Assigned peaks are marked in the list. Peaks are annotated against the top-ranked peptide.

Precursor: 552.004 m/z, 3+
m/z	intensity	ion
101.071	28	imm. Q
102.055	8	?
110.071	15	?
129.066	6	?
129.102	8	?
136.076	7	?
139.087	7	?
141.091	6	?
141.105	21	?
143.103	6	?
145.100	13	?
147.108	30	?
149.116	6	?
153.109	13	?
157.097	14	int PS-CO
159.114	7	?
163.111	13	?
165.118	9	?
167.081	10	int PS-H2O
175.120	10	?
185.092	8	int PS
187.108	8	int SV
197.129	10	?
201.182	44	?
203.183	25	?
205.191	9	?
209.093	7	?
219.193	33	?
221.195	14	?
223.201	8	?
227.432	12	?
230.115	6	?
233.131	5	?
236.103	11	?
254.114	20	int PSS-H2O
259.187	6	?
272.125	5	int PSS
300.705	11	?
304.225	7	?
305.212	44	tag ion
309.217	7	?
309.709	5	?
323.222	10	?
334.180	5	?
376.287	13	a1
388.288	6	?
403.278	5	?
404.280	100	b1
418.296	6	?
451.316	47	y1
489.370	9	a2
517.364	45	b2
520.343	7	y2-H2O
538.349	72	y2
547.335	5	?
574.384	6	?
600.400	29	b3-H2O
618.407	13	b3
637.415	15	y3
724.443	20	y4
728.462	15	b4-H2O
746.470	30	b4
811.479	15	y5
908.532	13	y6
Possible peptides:
#1 [iTRAQ8plex]-VLTQPSSVSK[iTRAQ8plex] (high)
Chemical formula: C59[13C]14H128N18[15N]2O22
Intensity explained: 56%
Cleavages seen: 9 of 9
Measured neutral mass: 1652.990 Da
Order taken from the database: none

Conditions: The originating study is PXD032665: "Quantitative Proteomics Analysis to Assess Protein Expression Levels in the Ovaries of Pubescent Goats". Source organism: Capra hircus. Sample conditions: strain: Anhui white goat; material: ovary; itraq mix: prepubertal and pubertal ovaries. The enzyme used for digestion was trypsin. Measured on Q Exactive HF.